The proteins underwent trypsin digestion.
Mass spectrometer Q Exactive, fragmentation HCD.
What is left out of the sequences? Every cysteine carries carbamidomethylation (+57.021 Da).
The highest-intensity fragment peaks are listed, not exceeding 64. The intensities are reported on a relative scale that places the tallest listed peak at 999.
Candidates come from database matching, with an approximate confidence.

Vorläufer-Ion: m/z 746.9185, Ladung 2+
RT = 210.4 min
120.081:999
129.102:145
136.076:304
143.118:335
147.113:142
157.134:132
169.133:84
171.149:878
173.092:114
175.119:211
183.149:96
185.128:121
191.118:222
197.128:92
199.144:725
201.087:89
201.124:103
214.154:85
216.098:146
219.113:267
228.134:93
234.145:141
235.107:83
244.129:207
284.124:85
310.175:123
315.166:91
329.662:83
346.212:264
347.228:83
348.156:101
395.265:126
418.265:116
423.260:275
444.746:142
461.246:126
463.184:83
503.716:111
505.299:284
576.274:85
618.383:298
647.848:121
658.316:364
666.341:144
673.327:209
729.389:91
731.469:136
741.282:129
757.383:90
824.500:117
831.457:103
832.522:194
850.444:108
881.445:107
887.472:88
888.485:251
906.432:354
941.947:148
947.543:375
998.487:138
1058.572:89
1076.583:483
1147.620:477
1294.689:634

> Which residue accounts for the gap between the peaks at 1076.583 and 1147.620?
They sit 71.037 apart, and that matches alanine (A) (residue mass 71.037).

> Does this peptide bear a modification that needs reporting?
No, nothing to report.

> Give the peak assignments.
y1 (147.113), y2 (234.145), y3 (347.228), y4 (418.265), y5 (505.299), y6 (618.383), y7 (731.469), y9 (947.543), y10 (1076.583), y11 (1147.620), y12 (1294.689), y12 2+ (647.848), b2 (199.144), b3 (346.212), y1-H2O (129.102), y10-H2O (1058.572), a2 (171.149), int. AL-CO (157.134), int. AE-CO (173.092), int. AL (185.128), int. FA-CO (191.118), int. AE (201.087), int. LS (201.124), int. FA (219.113), int. FAE (348.156), int. FAED (463.184), imm. F (120.081)

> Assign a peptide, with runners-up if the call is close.
VVFAEDTILSALSK
Certainty: 99%
Alternative assignments: none found

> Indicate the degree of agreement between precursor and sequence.
That is an error of +2.7 ppm, since the calculated m/z is 746.9165.

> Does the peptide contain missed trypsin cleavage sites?
No.